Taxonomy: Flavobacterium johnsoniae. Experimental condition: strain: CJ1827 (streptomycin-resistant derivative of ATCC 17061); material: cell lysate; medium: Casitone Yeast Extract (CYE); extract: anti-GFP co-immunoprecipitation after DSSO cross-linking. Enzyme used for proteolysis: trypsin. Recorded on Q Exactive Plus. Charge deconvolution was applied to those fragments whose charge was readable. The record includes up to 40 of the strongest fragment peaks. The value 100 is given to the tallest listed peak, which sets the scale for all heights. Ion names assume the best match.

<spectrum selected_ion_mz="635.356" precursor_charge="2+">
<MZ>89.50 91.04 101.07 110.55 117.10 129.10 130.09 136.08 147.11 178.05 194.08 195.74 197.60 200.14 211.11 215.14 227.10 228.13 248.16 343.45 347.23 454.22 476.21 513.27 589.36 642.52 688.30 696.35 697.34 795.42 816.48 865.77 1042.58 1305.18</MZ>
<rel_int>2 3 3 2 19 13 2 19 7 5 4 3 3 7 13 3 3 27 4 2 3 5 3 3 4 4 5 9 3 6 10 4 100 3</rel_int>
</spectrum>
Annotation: 147.11 -> y1 +K | 248.16 -> y2 +T | 347.23 -> y3 +V | 589.36 -> y5 +EL | 816.48 -> y7 +NI | 1042.58 -> y9 +PE | 228.13 -> b2 +VQ | 454.22 -> b4 +PE | 129.10 -> y1-18 | 130.09 -> y1-17 | 513.27 -> y9-17^2 | 211.11 -> b2-17 | 200.14 -> a2 | 227.10 -> internal PE | 101.07 -> Imm-Q
Match: VQPENIELVTK
Probability: 0.99
Modifications: none; Matched intensity: 67%; Backbone bonds with an ion: 6 of 10; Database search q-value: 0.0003; Taxon: Flavobacterium johnsoniae; Stretches of unproven order: V1-Q2, P3-E4, N5-I6, E7-L8